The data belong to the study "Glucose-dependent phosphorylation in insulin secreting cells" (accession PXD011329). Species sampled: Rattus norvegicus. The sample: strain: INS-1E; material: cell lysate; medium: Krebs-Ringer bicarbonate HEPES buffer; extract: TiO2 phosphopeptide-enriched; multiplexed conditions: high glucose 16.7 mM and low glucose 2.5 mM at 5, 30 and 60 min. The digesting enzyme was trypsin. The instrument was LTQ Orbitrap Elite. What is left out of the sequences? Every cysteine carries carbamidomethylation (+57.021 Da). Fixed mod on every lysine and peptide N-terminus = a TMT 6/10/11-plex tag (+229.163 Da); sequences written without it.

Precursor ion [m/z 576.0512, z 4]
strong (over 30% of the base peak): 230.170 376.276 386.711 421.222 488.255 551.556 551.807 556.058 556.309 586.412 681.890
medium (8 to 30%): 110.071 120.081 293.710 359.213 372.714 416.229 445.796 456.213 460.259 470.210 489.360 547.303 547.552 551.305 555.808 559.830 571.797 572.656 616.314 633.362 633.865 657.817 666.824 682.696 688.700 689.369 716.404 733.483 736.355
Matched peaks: 376.28 y1, 489.36 y2, 586.41 y3, 293.71 y3++, 733.48 y4, 559.83 y7++, 633.36 y8++, 681.89 y9++, 359.21 b1, 488.26 b2, 616.31 b3, 386.71 b4++, 470.21 b5++, 716.40 y10-H3PO4++, 421.22 b5-H3PO4++, 657.82 b9-H3PO4++, 460.26 a2, 551.56 precursor-H3PO4++++, 571.80 precursor-NH3++++, 120.08 Imm-F, 230.17 tag ion, 551.81 precursor-H3PO4++++ iso1, 633.87 y8++ iso1
Possible identities:
  EEQRS(+79.97)PFNDRFPLK: 99%
Mods: phosphorylation on S5 | Molecular formula: C94[13C]8H160N25[15N]2O31P | Mass error: +1.6 ppm | Bond coverage: 11 of 13 | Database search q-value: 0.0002 | Protein: Pre-mRNA cleavage complex 2 protein Pcf11 (Pcf11, A0A8I6GJT1) | Neutral mass: 2300.176 Da